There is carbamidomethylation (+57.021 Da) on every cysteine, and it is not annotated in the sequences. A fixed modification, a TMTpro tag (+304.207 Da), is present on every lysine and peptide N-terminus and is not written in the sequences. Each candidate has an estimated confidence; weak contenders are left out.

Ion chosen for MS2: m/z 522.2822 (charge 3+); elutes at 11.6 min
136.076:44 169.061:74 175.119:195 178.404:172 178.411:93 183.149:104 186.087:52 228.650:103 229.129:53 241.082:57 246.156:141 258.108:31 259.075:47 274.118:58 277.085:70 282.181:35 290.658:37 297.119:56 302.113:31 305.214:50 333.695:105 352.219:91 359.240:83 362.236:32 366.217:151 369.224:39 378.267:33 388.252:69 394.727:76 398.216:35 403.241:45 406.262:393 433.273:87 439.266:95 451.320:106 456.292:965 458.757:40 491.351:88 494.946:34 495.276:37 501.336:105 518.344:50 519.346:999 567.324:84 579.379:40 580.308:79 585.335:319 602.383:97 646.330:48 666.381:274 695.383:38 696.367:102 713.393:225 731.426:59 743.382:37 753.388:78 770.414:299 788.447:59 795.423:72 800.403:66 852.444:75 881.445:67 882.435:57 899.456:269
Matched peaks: 175.119 [y1]; 246.156 [y2]; 359.240 [y3]; 456.292 [y4]; 228.650 [y4^2+]; 585.335 [y5]; 713.393 [y6]; 770.414 [y7]; 899.456 [y8]; 406.262 [b1]; 519.346 [b2]; 666.381 [b3]; 795.423 [b4]; 852.444 [b5]; 229.129 [y2-NH3]; 439.266 [y4-NH3]; 567.324 [y5-H2O]; 695.383 [y6-H2O]; 696.367 [y6-NH3]; 753.388 [y7-NH3]; 881.445 [y8-H2O]; 882.435 [y8-NH3]; 501.336 [b2-H2O]; 602.383 [b3-CH4SO]; 731.426 [b4-CH4SO]; 788.447 [b5-CH4SO]; 378.267 [a1]; 491.351 [a2]; 186.087 [internal GQ]; 258.108 [internal QE]; 259.075 [internal M(+15.99)E-H2O]; 277.085 [internal M(+15.99)E]; 282.181 [internal PIA]; 305.214 [cleaved tag]
Best match: TLM(+15.99)EGQEPIAR (near certain, 99%)
Mods: oxidation on M3
Theoretical neutral mass: 1563.8251 Da
Precursor mass error: -0.2 ppm
Cleavages seen: 10 of 10
Protein: Ubiquitin carboxyl-terminal hydrolase 15 (USP15, Q9Y4E8)
Position in protein: 105-115
Protein's organism: Homo sapiens
Measured neutral mass: 1563.825 Da
Specificity: one end was not made by the enzyme
Residues the ladder does not order: none

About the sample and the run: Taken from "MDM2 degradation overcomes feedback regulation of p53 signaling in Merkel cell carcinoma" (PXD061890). Organism: Homo sapiens. Enzymatic digestion was performed using trypsin. Spectra were acquired by HCD fragmentation; the instrument was Orbitrap Fusion Lumos.